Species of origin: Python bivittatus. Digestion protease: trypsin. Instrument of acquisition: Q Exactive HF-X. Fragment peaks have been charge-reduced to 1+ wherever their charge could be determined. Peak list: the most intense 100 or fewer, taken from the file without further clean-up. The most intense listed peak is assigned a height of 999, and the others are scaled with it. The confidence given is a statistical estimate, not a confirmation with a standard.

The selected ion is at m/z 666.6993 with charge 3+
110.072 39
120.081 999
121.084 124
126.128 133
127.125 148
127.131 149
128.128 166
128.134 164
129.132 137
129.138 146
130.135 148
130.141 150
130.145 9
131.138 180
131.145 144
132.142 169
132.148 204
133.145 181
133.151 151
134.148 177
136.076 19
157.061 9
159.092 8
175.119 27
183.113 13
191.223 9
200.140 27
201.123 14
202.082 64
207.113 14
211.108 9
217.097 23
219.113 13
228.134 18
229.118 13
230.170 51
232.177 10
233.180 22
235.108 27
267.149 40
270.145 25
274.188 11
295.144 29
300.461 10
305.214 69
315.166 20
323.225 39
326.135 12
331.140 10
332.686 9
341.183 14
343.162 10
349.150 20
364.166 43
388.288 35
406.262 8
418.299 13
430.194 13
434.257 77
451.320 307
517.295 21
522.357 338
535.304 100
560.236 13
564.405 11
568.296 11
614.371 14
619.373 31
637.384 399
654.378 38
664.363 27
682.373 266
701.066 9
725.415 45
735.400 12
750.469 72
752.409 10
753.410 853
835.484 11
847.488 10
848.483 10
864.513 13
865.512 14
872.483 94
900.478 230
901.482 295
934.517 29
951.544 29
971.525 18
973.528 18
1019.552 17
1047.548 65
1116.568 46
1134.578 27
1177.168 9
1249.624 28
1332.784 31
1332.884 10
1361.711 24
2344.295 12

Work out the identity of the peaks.
451.320 -> y1 +K(tmtpro) | 522.357 -> y2 +A | 637.384 -> y3 +D | 750.469 -> y4 +L | 864.513 -> y5 +N | 951.544 -> y6 +S | 434.257 -> b1 +(tmtpro)-E | 535.304 -> b2 +T | 682.373 -> b3 +F | 753.410 -> b4 +A | 900.478 -> b5 +F | 1047.548 -> b6 +F | 1134.578 -> b7 +S | 1361.711 -> b9 +NL | 619.373 -> y3-H2O | 847.488 -> y5-NH3 | 934.517 -> y6-NH3 | 517.295 -> b2-H2O | 664.363 -> b3-H2O | 735.400 -> b4-H2O | 1116.568 -> b7-H2O | 406.262 -> a1 | 654.378 -> a3 | 725.415 -> a4 | 872.483 -> a5 | 1019.552 -> a6 | 200.140 -> internal NL-CO | 201.123 -> internal LD-CO | 202.082 -> internal SN | 207.113 -> internal FS-CO | 217.097 -> internal FS-H2O | 219.113 -> internal FA | 228.134 -> internal NL | 229.118 -> internal LD | 235.108 -> internal FS | 267.149 -> internal FF-CO | 295.144 -> internal FF | 315.166 -> internal SNL | 331.140 -> internal FSN-H2O | 343.162 -> internal NLD | 349.150 -> internal FSN | 430.194 -> internal SNLD | 120.081 -> imm(F) | 305.214 -> cleaved tag | 126.128 -> tag reporter | 127.125 -> tag reporter | 127.131 -> tag reporter | 128.128 -> tag reporter | 128.134 -> tag reporter | 129.132 -> tag reporter | 129.138 -> tag reporter | 130.135 -> tag reporter | 130.141 -> tag reporter | 130.145 -> tag reporter | 131.138 -> tag reporter | 131.145 -> tag reporter | 132.142 -> tag reporter | 132.148 -> tag reporter | 133.145 -> tag reporter | 133.151 -> tag reporter | 134.148 -> tag reporter | 121.084 -> imm(F) iso1 | 865.512 -> y5 iso1

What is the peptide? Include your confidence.
- (tmtpro)-ETFAFFSNLDAK(tmtpro) (99%)

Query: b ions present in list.
b1, b2, b3, b4, b5, b6, b7 and b9.

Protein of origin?
BRISC and BRCA1-A complex member 1 (BABAM1, A0A9F2RAW0), residues 159 to 170.

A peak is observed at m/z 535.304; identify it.
At m/z 535.304 the ion is b2, which denotes the first 2 residues (ET), charge 1+.

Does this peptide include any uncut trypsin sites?
Missed sites: 0.